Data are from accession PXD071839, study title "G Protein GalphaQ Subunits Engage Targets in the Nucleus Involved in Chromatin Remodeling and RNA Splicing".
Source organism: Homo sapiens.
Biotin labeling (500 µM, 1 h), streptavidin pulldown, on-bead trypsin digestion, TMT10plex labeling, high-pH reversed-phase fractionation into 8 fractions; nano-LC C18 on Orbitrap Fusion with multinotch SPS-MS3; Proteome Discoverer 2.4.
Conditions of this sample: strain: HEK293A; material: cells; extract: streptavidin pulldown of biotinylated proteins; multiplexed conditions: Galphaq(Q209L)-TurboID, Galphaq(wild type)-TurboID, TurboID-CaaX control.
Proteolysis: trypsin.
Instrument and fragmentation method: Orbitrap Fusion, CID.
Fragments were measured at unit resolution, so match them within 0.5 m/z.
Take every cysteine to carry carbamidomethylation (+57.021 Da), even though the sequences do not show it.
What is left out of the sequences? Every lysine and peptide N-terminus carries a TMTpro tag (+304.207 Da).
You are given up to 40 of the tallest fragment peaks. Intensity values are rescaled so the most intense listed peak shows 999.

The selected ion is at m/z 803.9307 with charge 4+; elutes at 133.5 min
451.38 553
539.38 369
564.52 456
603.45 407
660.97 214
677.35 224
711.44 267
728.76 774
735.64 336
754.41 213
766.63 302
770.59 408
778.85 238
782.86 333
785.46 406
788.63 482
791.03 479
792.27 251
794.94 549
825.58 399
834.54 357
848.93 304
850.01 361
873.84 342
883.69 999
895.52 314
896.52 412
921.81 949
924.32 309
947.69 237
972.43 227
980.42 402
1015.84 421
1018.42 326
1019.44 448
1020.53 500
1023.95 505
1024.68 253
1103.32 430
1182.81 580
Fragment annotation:
- y1, 451.38
- y2, 564.52
- b3, 603.45
- y15-H2O+++, 677.35
- y3, 711.44
- b4, 766.63
- y11++, 785.46
- y12++, 850.01
- b5, 895.52
- b14++, 947.69
- y14++, 980.42
- y6, 1020.53
- y17++, 1103.32
What it could be:
1. QGLYELSASNFELHVAQ[Deamidated]GDHFIK	possible
2. QGLYELSASNFELHVAQGDHFIK via the M+1 peak	unlikely
3. QGLYELSASN[Deamidated]FELHVAQGDHFIK	unlikely
From protein: Thioredoxin domain-containing protein 5 (TXNDC5, Q8NBS9)
Location: 189-211